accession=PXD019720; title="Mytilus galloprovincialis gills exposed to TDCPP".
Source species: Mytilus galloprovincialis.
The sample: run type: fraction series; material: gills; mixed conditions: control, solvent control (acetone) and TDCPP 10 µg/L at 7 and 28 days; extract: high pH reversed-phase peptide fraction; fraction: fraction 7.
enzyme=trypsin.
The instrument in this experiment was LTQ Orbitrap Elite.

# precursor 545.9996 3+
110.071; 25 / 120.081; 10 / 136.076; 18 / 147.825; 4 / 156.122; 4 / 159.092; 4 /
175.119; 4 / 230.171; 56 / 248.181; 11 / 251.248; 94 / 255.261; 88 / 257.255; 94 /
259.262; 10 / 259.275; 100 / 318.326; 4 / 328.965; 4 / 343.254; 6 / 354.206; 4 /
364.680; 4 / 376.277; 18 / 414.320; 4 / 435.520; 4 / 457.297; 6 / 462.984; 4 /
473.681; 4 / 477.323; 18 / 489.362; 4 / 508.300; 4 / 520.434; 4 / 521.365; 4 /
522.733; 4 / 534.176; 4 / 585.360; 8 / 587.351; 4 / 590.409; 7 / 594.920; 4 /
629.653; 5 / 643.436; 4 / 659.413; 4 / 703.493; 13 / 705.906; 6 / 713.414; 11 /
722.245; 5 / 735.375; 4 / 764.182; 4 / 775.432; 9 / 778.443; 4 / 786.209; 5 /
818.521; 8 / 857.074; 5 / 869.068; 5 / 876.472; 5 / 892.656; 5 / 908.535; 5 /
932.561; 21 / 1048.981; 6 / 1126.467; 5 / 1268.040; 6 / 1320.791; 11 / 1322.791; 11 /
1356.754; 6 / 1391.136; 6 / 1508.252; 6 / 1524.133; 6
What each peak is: 376.28 -> y1 +K[+229.1629]; 477.32 -> y2 +T; 343.25 -> b1 +[+229.1629]-I; 457.30 -> b2 +N; 585.36 -> b3 +Q; 713.41 -> b4 +Q; 876.47 -> b5 +Y; 643.44 -> y4-H2O; 136.08 -> Y immonium; 230.17 -> intact tag
Candidate: [+229.1629]-INQQYVIATK[+229.1629]
Reliability: fairly confident, 90%
Chemical formula: C69[13C]8H128N16[15N]2O20; Share of listed intensity explained: 18%; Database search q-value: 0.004; Observed mass: 1634.977 Da
Probably mixed in: [+229.1629]-K[+229.1629]MVDIITK[+229.1629], 3+, precursor 545.69. Ions: 590.41 -> y3; 703.49 -> y4; 818.52 -> y5; 932.56 -> b4